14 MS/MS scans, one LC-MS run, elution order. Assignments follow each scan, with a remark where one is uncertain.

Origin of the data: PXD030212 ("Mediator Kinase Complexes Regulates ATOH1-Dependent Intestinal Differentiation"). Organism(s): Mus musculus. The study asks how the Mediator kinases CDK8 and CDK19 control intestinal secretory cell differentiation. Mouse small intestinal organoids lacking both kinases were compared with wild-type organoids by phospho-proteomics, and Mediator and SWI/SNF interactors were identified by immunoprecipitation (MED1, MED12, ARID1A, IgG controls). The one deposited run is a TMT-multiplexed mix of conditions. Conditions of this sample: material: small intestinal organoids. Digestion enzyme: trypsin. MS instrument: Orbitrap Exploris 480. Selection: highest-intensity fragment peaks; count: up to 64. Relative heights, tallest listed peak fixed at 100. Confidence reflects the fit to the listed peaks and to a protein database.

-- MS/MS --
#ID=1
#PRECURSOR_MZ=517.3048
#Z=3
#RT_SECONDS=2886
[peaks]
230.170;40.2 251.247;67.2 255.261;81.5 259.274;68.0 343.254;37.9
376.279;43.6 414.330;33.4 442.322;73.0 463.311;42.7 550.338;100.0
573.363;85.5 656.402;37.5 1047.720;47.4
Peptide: (+229.16)-IVMTQTPSSK(+229.16)
Conf.: 99%
Precursor mass error: -1.6 ppm
Explained intensity: 65%
Annotation:
mz,ion
376.28,y1 +K(+229.16)
463.31,y2 +S
550.34,y3 +S
343.25,b1 +(+229.16)-I
442.32,b2 +V
573.36,b3 +M
656.40,b4-H2O
414.33,a2
230.17,cleaved tag

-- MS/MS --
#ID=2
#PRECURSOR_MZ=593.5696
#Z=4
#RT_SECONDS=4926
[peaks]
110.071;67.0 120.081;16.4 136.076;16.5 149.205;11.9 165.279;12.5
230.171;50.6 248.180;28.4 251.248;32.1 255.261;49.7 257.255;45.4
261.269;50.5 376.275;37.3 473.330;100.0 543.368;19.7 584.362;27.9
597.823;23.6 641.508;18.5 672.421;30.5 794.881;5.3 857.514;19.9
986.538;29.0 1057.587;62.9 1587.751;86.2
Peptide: (+229.16)-SLLEGQEAHYN(+0.98)N(+0.98)LPTPK(+229.16)
Conf.: 90%
Precursor mass error: +0.8 ppm
Explained intensity: 62%
Source protein: Keratin, type I cytoskeletal 19 (Krt19, P19001)
Taxon: Mus musculus
Annotation:
mz,ion
376.28,y1 +K(+229.16)
473.33,y2 +P
543.37,b3 +(+229.16)-SLL
672.42,b4 +E
986.54,b7 +GQE
1057.59,b8 +A
597.82,b9++ +H
1587.75,b12 +YN(+0.98)N(+0.98)
110.07,imm(H)
136.08,imm(Y)
230.17,cleaved tag

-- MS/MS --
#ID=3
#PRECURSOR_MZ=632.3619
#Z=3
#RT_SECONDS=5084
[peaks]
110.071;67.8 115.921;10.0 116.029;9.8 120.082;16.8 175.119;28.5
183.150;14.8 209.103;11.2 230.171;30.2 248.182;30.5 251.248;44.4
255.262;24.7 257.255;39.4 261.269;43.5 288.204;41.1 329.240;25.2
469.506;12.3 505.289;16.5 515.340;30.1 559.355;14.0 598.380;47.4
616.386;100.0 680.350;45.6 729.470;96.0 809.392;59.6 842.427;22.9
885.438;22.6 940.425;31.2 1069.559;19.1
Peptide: (+229.16)-VVSTLPITHQDWLR as its M+1 isotope
Conf.: 70%
Annotation:
mz,ion
175.12,y1 +R
288.20,y2 +L
329.24,b1 +(+229.16)-V
515.34,b3 +VS
616.39,b4 +T
729.47,b5 +L
598.38,b4-H2O
110.07,imm(H)
230.17,cleaved tag

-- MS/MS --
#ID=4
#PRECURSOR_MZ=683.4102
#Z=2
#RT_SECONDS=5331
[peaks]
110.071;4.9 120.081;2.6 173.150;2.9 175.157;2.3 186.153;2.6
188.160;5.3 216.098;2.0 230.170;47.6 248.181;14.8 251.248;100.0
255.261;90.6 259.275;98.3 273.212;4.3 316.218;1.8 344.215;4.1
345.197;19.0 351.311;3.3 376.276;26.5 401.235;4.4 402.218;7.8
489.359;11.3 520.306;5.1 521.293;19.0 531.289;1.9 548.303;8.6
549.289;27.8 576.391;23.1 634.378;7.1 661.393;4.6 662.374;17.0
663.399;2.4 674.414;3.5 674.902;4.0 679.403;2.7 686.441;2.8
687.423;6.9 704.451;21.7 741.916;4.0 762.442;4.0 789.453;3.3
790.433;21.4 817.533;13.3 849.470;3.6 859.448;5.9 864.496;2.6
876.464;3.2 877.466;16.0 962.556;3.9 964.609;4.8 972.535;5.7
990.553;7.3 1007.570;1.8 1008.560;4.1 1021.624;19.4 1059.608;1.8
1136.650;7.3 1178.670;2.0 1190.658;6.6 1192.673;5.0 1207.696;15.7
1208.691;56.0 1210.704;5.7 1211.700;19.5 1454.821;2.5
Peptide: (+229.16)-N(+0.98)GFIQSLK(+229.16)
Conf.: 99%
Precursor mass error: -0.8 ppm
Explained intensity: 41%
Source protein: Immunoglobulin G-binding protein A (spa, P38507)
Taxon: Staphylococcus aureus
Annotation:
mz,ion
376.28,y1 +K(+229.16)
489.36,y2 +L
576.39,y3 +S
704.45,y4 +Q
817.53,y5 +I
964.61,y6 +F
1021.62,y7 +G
345.20,b1 +(+229.16)-N(+0.98)
402.22,b2 +G
549.29,b3 +F
662.37,b4 +I
790.43,b5 +Q
877.47,b6 +S
990.55,b7 +L
686.44,y4-H2O
687.42,y4-NH3
344.22,y4-NH3++
859.45,b6-H2O
972.54,b7-H2O
521.29,a3
634.38,a4
849.47,a6
962.56,a7
674.41,precursor-H2O++
674.90,precursor-NH3++
120.08,imm(F)
230.17,cleaved tag

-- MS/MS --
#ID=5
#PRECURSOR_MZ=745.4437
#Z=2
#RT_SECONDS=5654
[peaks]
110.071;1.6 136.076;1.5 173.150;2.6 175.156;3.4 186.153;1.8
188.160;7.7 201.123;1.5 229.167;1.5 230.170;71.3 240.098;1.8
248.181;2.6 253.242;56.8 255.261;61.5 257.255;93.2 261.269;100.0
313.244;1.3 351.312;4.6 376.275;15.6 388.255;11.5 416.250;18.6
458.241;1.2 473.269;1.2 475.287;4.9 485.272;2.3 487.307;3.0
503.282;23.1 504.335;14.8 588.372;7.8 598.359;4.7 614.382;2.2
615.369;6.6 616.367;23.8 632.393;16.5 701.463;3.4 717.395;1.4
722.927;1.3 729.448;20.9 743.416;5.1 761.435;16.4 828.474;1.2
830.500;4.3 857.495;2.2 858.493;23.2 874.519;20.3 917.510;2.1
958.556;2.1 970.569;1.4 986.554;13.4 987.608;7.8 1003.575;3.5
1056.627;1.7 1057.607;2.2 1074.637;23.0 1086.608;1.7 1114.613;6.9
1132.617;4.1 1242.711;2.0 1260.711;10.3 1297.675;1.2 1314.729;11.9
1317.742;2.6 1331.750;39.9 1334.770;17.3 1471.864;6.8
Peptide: (+229.16)-WSLLQ(+0.98)QQK(+229.16)
Conf.: 99%
Precursor mass error: +1.5 ppm
Explained intensity: 45%
Source protein: Keratin, type II cytoskeletal 8 (Krt8, P11679)
Taxon: Mus musculus
Annotation:
mz,ion
376.28,y1 +K(+229.16)
504.34,y2 +Q
632.39,y3 +Q
761.44,y4 +Q(+0.98)
874.52,y5 +L
987.61,y6 +L
1074.64,y7 +S
416.25,b1 +(+229.16)-W
503.28,b2 +S
616.37,b3 +L
729.45,b4 +L
858.49,b5 +Q(+0.98)
986.55,b6 +Q
1114.61,b7 +Q
487.31,y2-NH3
614.38,y3-H2O
615.37,y3-NH3
857.50,y5-NH3
970.57,y6-NH3
1056.63,y7-H2O
1057.61,y7-NH3
485.27,b2-H2O
598.36,b3-H2O
388.26,a1
475.29,a2
588.37,a3
830.50,a5
958.56,a6
1086.61,a7
230.17,cleaved tag

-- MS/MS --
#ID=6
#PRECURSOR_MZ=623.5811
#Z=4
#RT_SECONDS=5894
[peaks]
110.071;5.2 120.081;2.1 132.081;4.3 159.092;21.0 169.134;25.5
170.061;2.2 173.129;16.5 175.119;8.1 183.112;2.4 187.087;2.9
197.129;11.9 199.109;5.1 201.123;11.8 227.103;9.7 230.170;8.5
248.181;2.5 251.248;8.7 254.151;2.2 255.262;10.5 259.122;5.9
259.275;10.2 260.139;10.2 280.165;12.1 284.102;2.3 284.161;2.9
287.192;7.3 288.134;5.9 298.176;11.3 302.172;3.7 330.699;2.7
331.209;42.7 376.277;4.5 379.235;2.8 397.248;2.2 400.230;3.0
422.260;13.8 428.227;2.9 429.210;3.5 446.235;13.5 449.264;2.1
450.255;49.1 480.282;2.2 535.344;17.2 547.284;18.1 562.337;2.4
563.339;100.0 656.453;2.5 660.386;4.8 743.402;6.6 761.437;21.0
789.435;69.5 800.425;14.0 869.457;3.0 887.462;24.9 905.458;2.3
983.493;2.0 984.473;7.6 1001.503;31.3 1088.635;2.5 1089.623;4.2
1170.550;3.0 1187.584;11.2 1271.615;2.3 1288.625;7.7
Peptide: (+229.16)-GYLPEPVTVTWNSGTLTN(+0.98)GVR
Conf.: 99%
Precursor mass error: -0.2 ppm
Explained intensity: 85%
Annotation:
mz,ion
175.12,y1 +R
331.21,y3 +GV
446.24,y4 +N(+0.98)
547.28,y5 +T
287.19,b1 +(+229.16)-G
450.26,b2 +Y
563.34,b3 +L
660.39,b4 +P
789.44,b5 +E
428.23,y4-H2O
429.21,y4-NH3
743.40,y7-H2O
800.43,y8-H2O
887.46,y9-H2O
1001.50,y10-H2O
1187.58,y11-H2O
1288.63,y12-H2O
422.26,a2
535.34,a3
761.44,a5
169.13,int PV-CO
173.13,int VT-CO
183.11,int VT-H2O
197.13,int PV
199.11,int PE-CO
201.12,int VT
227.10,int PE
260.14,int TW-CO
280.17,int PVT-H2O
284.16,int TVT-H2O
288.13,int TW
298.18,int PVT
302.17,int TVT
397.25,int PVTV
159.09,imm(W)
230.17,cleaved tag

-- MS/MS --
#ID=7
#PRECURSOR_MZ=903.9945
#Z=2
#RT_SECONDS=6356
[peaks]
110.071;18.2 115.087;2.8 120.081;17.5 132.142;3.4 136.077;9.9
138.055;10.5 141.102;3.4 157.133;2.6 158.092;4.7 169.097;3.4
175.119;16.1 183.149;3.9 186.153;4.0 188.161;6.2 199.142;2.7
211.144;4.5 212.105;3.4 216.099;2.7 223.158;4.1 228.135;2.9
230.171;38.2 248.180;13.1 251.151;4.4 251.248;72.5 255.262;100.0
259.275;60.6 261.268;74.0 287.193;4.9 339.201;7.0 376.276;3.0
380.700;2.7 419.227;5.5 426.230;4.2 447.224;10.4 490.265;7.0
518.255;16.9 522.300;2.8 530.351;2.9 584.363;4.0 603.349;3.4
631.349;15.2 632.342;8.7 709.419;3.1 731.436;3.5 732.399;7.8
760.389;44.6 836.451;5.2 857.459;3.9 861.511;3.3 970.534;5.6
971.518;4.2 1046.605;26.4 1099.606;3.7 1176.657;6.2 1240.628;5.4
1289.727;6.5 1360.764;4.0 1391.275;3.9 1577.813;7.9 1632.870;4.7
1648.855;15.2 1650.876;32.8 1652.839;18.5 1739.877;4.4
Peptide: (+229.16)-GC(+57.02)ALEPIQSVSFLR as its M+1 isotope
Conf.: 99%
Explained intensity: 29%
Source protein: Laminin subunit alpha-1 (Lama1, P19137)
Taxon: Mus musculus
Annotation:
mz,ion
175.12,y1 +R
522.30,y4 +SFL
836.45,y7 +QSV
1046.61,y9 +PI
287.19,b1 +(+229.16)-G
447.22,b2 +C(+57.02)
518.26,b3 +A
631.35,b4 +L
760.39,b5 +E
970.53,b7 +PI
158.09,y1-NH3
419.23,a2
490.27,a3
603.35,a4
339.20,int PIQ
120.08,imm(F)
230.17,cleaved tag

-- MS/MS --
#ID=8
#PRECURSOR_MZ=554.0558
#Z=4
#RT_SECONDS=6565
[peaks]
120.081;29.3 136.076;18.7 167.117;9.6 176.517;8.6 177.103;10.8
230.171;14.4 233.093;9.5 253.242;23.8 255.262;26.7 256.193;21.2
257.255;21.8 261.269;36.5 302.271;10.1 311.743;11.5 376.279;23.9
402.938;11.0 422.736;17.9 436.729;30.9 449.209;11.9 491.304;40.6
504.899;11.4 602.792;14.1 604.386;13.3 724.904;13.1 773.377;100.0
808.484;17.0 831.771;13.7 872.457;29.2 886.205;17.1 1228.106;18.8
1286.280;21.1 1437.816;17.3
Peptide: (+229.16)-HYAGDVVYSAIGFIDK(+229.16)
Conf.: 90%
Precursor mass error: +0.3 ppm
Explained intensity: 47%
Source protein: Unconventional myosin-Id (Myo1d, Q5SYD0)
Taxon: Mus musculus
Annotation:
mz,ion
376.28,y1 +K(+229.16)
491.30,y2 +D
604.39,y3 +I
808.48,y5 +GF
773.38,b5
872.46,b6 +V
436.73,b6++
120.08,imm(F)
136.08,imm(Y)
230.17,cleaved tag

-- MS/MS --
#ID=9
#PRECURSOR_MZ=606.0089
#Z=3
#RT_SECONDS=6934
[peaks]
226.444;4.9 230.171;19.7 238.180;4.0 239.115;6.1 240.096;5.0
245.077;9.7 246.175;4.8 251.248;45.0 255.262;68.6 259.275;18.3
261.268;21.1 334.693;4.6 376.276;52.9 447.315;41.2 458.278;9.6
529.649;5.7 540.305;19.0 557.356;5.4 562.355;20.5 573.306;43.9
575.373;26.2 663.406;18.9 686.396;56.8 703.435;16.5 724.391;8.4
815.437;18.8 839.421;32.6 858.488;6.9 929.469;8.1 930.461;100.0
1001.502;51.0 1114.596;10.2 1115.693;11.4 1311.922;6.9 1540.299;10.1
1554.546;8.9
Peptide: (+229.16)-FYPSDITVTWK(+229.16) as its M+1 isotope
Conf.: 95%
Explained intensity: 21%
Annotation:
mz,ion
376.28,y1 +K(+229.16)
562.36,y2 +W
663.41,y3 +T
540.31,b2 +(+229.16)-FY
724.39,b4 +PS
839.42,b5 +D
230.17,cleaved tag

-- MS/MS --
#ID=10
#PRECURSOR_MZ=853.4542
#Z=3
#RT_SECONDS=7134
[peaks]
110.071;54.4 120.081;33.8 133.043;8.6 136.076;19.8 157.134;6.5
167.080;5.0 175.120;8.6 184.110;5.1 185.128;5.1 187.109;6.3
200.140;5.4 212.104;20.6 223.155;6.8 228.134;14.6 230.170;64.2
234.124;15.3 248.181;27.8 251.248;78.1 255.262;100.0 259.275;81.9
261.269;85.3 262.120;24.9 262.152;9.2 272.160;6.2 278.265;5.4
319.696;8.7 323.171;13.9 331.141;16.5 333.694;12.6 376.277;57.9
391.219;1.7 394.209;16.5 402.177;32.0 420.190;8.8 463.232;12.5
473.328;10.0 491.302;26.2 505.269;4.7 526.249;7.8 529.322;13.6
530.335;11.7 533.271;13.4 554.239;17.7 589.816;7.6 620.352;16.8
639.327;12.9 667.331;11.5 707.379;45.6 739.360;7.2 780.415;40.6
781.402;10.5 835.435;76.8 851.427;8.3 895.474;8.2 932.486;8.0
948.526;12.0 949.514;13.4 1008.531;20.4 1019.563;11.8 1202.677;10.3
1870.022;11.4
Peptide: NFSAIINPPQAC(+57.02)ILAIGASEDK(+229.16)
Conf.: 90%
Precursor mass error: -0.2 ppm
Explained intensity: 39%
Source protein: Dihydrolipoyllysine-residue acetyltransferase component of pyruvate dehydrogenase complex, mitochondrial (Dlat, Q8BMF4)
Taxon: Mus musculus
Annotation:
mz,ion
376.28,y1 +K(+229.16)
491.30,y2 +D
620.35,y3 +E
707.38,y4 +S
835.44,y6 +GA
948.53,y7 +I
1019.56,y8 +A
262.12,b2 +NF
420.19,b4 +SA
533.27,b5 +I
331.14,b3-H2O
402.18,b4-H2O
234.12,a2
272.16,int SAI
323.17,int PPQ
394.21,int PPQA
554.24,int PPQAC(+57.02)
120.08,imm(F)
133.04,imm(C(cam))
230.17,cleaved tag

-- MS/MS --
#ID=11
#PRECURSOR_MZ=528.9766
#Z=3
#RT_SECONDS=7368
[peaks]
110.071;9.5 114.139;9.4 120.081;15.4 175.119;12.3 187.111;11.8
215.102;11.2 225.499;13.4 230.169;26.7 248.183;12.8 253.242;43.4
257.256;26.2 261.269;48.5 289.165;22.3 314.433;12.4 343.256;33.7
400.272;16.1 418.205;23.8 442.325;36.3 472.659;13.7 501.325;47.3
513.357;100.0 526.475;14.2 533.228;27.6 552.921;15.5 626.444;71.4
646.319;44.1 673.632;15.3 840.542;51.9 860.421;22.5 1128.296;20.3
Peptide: (+229.16)-LVAIVDVIDQ(+0.98)NR
Conf.: 90%
Could also be: (+229.16)-LVAIVDVIDQN(+0.98)R (confidence 10%)
Precursor mass error: -0.4 ppm
Explained intensity: 58%
Annotation (best match):
mz,ion
175.12,y1 +R
289.17,y2 +N
418.21,y3 +Q(+0.98)
533.23,y4 +D
646.32,y5 +I
860.42,y7 +DV
343.26,b1 +(+229.16)-L
442.33,b2 +V
513.36,b3 +A
626.44,b4 +I
840.54,b6 +VD
215.10,int VD
230.17,cleaved tag

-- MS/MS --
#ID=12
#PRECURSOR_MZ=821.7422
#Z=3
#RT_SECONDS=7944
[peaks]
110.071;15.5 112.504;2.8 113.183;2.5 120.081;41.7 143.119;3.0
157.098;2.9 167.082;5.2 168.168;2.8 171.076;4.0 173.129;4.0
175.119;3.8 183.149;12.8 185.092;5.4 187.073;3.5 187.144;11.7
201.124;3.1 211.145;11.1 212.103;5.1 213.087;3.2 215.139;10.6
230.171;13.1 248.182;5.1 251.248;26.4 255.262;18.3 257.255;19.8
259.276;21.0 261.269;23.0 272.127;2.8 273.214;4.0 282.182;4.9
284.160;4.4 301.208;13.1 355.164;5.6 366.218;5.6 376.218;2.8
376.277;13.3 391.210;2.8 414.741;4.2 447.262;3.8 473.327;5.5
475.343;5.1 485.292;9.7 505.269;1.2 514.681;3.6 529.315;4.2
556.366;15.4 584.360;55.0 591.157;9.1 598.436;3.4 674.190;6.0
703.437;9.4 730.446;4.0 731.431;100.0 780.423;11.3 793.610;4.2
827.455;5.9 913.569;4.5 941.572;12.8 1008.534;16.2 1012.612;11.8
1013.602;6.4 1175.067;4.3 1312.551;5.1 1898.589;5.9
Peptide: (+229.16)-APSVFPLAPC(+57.02)C(+57.02)GDTPSSTVTLG
Conf.: 90%
Precursor mass error: +0.9 ppm
Explained intensity: 45%
Annotation:
mz,ion
301.21,b1 +(+229.16)-A
485.29,b3 +PS
584.36,b4 +V
731.43,b5 +F
941.57,b7 +PL
1012.61,b8 +A
273.21,a1
556.37,a4
703.44,a5
913.57,a7
272.13,int PSS
282.18,int PLA
284.16,int PSV
120.08,imm(F)
230.17,cleaved tag

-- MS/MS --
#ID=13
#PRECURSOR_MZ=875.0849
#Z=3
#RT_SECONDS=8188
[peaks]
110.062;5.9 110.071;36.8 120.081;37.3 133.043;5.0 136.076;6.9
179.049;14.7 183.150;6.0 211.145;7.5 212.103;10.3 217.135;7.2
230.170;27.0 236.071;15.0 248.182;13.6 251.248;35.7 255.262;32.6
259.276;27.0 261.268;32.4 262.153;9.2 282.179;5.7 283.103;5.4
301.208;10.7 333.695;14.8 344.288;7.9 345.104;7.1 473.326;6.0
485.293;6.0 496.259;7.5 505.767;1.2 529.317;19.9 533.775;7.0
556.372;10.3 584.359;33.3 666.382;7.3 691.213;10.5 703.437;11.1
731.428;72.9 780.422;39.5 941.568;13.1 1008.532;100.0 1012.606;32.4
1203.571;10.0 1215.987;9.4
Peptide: (+229.16)-APSVFPLAPC(+57.02)C(+57.02)GDTPSSTVTLGC(+57.02)
Conf.: 90%
Precursor mass error: -0.1 ppm
Explained intensity: 37%
Annotation:
mz,ion
179.05,y1 +C(+57.02)
236.07,y2 +G
301.21,b1 +(+229.16)-A
485.29,b3 +PS
584.36,b4 +V
731.43,b5 +F
941.57,b7 +PL
1012.61,b8 +A
703.44,a5
282.18,int PLA
120.08,imm(F)
133.04,imm(C(cam))
230.17,cleaved tag

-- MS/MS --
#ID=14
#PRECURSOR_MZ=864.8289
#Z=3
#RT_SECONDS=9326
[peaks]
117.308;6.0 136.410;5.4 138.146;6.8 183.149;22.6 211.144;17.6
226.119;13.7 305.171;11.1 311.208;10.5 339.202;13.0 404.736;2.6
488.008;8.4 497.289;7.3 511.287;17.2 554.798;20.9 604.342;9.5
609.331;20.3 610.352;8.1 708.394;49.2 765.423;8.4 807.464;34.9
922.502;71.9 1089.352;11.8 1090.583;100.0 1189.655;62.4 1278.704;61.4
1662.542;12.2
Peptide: (+229.16)-QNHVVDVSVAVSTPAGLITPIVF
Conf.: 90%
Precursor mass error: +4.7 ppm
Explained intensity: 86%
Source protein: Dihydrolipoyllysine-residue acetyltransferase component of pyruvate dehydrogenase complex, mitochondrial (Dlat, Q8BMF4)
Taxon: Mus musculus
Annotation:
mz,ion
609.33,b3 +(+229.16)-QNH
305.17,b3++
708.39,b4 +V
807.46,b5 +V
922.50,b6 +D
511.29,b7++ +V
554.80,b8++ +S
604.34,b9++ +V
1278.70,b10 +A
1090.58,b8-H2O
1189.66,b9-H2O
183.15,int PI-CO
211.14,int PI
226.12,int PAG
339.20,int PAGL